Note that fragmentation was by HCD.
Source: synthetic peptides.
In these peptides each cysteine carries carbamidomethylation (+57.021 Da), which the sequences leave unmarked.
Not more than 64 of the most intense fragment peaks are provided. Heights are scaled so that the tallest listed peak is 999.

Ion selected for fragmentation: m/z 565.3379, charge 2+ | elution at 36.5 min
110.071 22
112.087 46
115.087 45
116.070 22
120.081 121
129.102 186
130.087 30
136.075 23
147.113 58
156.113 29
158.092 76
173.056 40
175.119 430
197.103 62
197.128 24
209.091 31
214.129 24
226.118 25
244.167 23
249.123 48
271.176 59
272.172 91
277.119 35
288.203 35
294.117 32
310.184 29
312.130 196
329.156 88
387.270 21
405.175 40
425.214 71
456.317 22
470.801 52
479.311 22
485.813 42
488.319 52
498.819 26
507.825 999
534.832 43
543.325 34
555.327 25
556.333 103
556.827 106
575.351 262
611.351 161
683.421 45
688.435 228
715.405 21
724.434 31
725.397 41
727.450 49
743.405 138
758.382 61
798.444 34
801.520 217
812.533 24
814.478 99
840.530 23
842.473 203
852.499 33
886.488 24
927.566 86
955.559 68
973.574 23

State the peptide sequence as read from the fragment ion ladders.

A precursor at m/z 565.3379 with charge 2+ means a neutral mass of 1128.661 Da.

The y series is read from the C-terminus and starts from water plus a proton (19.018):
y1 175.119: +156.101 = R
y2 288.203: +113.084 = L/I
y3 387.270: +99.067 = V
y4 488.319: +101.049 = T
y5 575.351: +87.032 = S
y6 688.435: +113.084 = L/I
y7 801.520: +113.085 = L/I
Delta mass, final y ion to intact peptide (MH+): 328.15 = a stretch of undetermined residues

Reading from the N-terminal end, the b series starts at a proton (1.007):
b2 173.056: +172.049 = possibly D + G (order not shown)
b3 329.156: +156.100 = R
b5 555.327: +226.171 = maybe L/I + L/I
b7 743.405: +188.078 = possibly G + M, or S + T (order not shown)
b8 842.473: +99.068 = V
b9 955.559: +113.086 = L/I
MH+ less water exceeds the last b ion by 156.10, corresponding to R

Combined: (172.049 Da)RLLSTVLR. These steps give only the mass of each gap. L = Leu or Ile.

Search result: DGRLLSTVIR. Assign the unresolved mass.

Gap 172.049 -> DG (172.048)
The peptide's calculated mass is 1128.662 Da.

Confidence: very high
What each peak is:
175.12 → y1+
288.20 → y2+
387.27 → y3+
488.32 → y4+
575.35 → y5+
688.44 → y6+
801.52 → y7+
479.31 → y8++
507.83 → y9++
173.06 → b2+
329.16 → b3+
555.33 → b5+
743.41 → b7+
842.47 → b8+
955.56 → b9+
158.09 → y1-NH3+
271.18 → y2-NH3+
470.80 → y8-NH3++
498.82 → y9-H2O++
312.13 → b3-NH3+
425.21 → b4-NH3+
725.40 → b7-H2O+
715.41 → a7+
814.48 → a8+
927.57 → a9+
556.33 → precursor-H2O++
556.83 → precursor-NH3++
214.13 → int. GR
112.09 → imm. R-NH3